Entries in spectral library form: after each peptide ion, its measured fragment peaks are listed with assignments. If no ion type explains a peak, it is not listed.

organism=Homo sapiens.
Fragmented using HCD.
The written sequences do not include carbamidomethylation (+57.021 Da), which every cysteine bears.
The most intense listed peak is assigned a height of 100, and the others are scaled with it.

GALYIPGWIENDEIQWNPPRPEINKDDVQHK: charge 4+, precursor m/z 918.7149
266.1618  8 = y2-18
284.1719  16 = y2
341.1595  41 = int PGW
395.2084  4 = y3-17
405.2139  100 = b4
454.2475  17 = int IPGW
511.2997  17 = y4
518.2992  12 = b5
583.2916  14 = int PGWIE
626.3291  11 = y5
788.4230  5 = y13(2+)
827.9372  4 = y14-18(2+)
836.9443  38 = y14(2+)
893.9695  11 = y15(2+)
978.5057  8 = y16-17(2+)
987.0071  13 = y16(2+)
1042.5319  11 = y17-17(2+)
1051.0286  9 = y17(2+)
1052.1978  38 = y26(3+)
1107.5813  5 = y18(2+)
1163.5819  8 = y19-17(2+)
1172.0930  4 = y19(2+)
1278.1141  4 = y21-17(2+)
1286.6342  16 = y21(2+)
1322.6582  3 = y11
1342.6492  13 = y22-17(2+)
1351.1685  11 = y22(2+)
1407.6830  5 = y23(2+)
Est. probability: 99%

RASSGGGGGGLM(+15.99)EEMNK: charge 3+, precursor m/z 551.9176
129.1026  19 = y1-18
130.0864  6 = y1-17
147.1133  9 = y1
241.0825  2 = int EE-18
244.1296  6 = y2-17
258.6304  6 = b6(2+)
259.0936  4 = int EE
261.1558  19 = y2
277.0861  8 = int M(+15.99)E
287.1414  11 = b7(2+)
306.6467  4 = b8-18(2+)
315.6519  14 = b8(2+)
335.1593  7 = b9-18(2+)
344.1623  15 = b9(2+)
363.6683  9 = b10-18(2+)
367.1641  6 = y6-64(2+)
372.6750  8 = b10(2+)
375.1694  2 = y3-17
384.1978  2 = b4-18
392.1971  17 = y3
399.1617  5 = y6(2+)
406.1290  9 = int M(+15.99)EE
429.2152  4 = b11(2+)
459.2320  9 = b5
493.7265  2 = b12-18(2+)
503.2296  5 = y4-18
516.2516  14 = b6
521.2406  10 = y4
530.5853  2 = precursor-64(3+)
545.2787  4 = a7
545.9149  4 = precursor-18(3+)
573.2759  17 = b7
602.2982  6 = a8
630.2964  17 = b8
632.2781  7 = y5-18
650.2827  28 = y5
659.3217  6 = a9
687.3199  15 = b9
716.3466  14 = a10
733.3195  19 = y6-64
744.3393  100 = b10
797.3174  43 = y6
829.4308  15 = a11
857.4220  33 = b11
910.3975  5 = y7
967.4233  6 = y8
1004.4509  4 = b12
Est. probability: 99%

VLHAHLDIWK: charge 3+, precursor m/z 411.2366
110.0721  44 = Imm-H
129.1030  38 = y1-18
130.0870  27 = y1-17
147.1134  37 = y1
159.0925  72 = Imm-W
181.1094  18 = int HA-28
185.1657  80 = a2
209.1043  51 = int HA
213.1610  14 = b2
223.1562  9 = int LH-28
251.1510  39 = int LH
279.6615  9 = b5(2+)
300.1710  6 = int IW
316.1663  6 = y2-17
322.1887  12 = int LHA
333.1936  43 = y2
340.5208  26 = y8(3+)
346.1633  8 = int HAH
350.2195  13 = b3
366.1791  12 = int HLD
378.2149  12 = y9(3+)
378.5496  14 = y9(3+) 13C
393.7184  12 = b7(2+)
421.2570  6 = b4
437.2166  16 = int AHLD
441.7464  22 = y7(2+)
446.2782  28 = y3
459.2450  6 = int LHAH
479.2650  14 = int HLDI
510.2773  100 = y8(2+)
530.3203  8 = a5
558.3175  12 = b5
561.3058  31 = y4
566.8201  41 = y9(2+)
674.3892  22 = y5
786.4252  13 = b7
811.4481  39 = y6
882.4877  44 = y7
899.5136  7 = b8
Est. probability: 99%

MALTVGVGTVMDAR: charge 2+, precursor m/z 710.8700
158.0937  5 = y1-17
173.1293  8 = int TV-28
175.0910  21 = a2
175.1201  12 = y1
197.1301  6 = int LT-18
201.1249  11 = int TV
203.0863  38 = b2
215.1409  10 = int LT
229.1335  5 = y2-17
231.1178  5 = int VM
240.1359  7 = int TVG-18
246.1577  93 = y2
258.1482  7 = int TVG
268.1671  22 = int ALT-18
286.1794  4 = int ALT
316.1708  17 = b3
366.1790  7 = y7-18(2+)
399.2087  25 = b4-18
417.2189  6 = b4
492.2242  6 = y4
498.2804  4 = b5-18
555.3010  5 = b6-18
591.2929  7 = y5
692.3422  14 = y6
731.3572  8 = y7-18
749.3663  67 = y7
848.4339  17 = y8
887.4474  7 = y9-18
905.4564  100 = y9
1004.5261  30 = y10
1105.5745  19 = y11
Est. probability: 99%

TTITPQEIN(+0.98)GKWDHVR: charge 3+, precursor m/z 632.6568
101.0714  27 = Imm-Q
102.0553  10 = Imm-E
110.0715  30 = Imm-H
175.1075  46 = a2
175.1195  29 = y1
185.0920  43 = b2-18
187.1440  36 = int TI-28
197.1286  12 = int TI-18
203.1019  55 = b2
215.1391  39 = int TI
226.1186  46 = int PQ
274.1878  28 = y2
298.1770  17 = b3-18
355.1609  50 = int PQE
411.2455  45 = y3
449.2387  10 = y7(2+)
506.7466  15 = y8(2+)
526.2722  10 = y4
683.3290  13 = y11-17(2+)
712.3493  15 = y5
731.3634  14 = y12-18(2+)
740.3721  100 = y12(2+)
753.3648  10 = b7-18
781.8806  12 = y13-18(2+)
790.8859  17 = y13(2+)
897.4662  49 = y7
1012.5001  86 = y8
1125.5709  37 = y9
1254.6162  15 = y10
Est. probability: 99%

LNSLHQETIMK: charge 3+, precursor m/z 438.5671
110.0716  58 = Imm-H
129.1023  73 = y1-18
130.0858  42 = y1-17
147.1127  76 = y1
173.1279  11 = int SL-28
174.0871  7 = int NS-28
183.1126  30 = int SL-18
200.1387  6 = a2
201.1227  7 = int SL
202.0827  11 = int NS
211.1075  28 = b2-17
228.1347  14 = b2
260.1418  7 = y2-18
266.1235  7 = int HQ
278.1534  75 = y2
297.1574  10 = b3-18
338.1819  15 = b6-18(2+)
443.7263  100 = y7(2+)
452.2260  11 = int NSLH
492.2855  13 = y4
500.2680  14 = y8(2+)
543.7849  33 = y9(2+)
591.7939  9 = y10-18(2+)
592.2939  86 = y10-17(2+)
600.8043  93 = y10(2+)
621.3270  15 = y5
732.3586  26 = y6-17
749.3851  55 = y6
886.4442  76 = y7
905.4505  35 = b8-18
Est. probability: 99%